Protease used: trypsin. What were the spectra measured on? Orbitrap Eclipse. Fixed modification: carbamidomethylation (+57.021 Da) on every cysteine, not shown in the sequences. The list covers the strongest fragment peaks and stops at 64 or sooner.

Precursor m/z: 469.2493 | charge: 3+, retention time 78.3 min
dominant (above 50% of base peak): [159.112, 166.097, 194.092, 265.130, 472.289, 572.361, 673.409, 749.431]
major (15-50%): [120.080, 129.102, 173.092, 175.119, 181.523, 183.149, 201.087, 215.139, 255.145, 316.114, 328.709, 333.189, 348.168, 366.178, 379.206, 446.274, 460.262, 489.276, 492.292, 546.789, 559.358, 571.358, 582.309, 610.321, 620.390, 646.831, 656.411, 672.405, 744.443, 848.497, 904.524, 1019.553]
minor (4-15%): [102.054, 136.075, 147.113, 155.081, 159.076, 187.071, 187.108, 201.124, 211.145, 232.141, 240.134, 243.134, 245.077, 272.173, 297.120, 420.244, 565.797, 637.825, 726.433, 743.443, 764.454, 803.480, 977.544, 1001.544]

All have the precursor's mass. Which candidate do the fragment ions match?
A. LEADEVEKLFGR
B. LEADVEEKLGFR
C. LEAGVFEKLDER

The answer is A.

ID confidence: firm, 99%
Interpreted peaks: immonium E 102.054 | immonium F 120.080 | y1 175.119 | a2 215.139 | y2 232.141 | b2 243.134 | internal EAD 316.114 | y3 379.206 | internal KLFG 446.274 | y8++ 489.276 | y4 492.292 | y9++ 546.789 | y10++ 582.309 | y5 620.390 | y11-H2O++ 637.825 | y11++ 646.831 | y6 749.431 | y7 848.497 | y8 977.544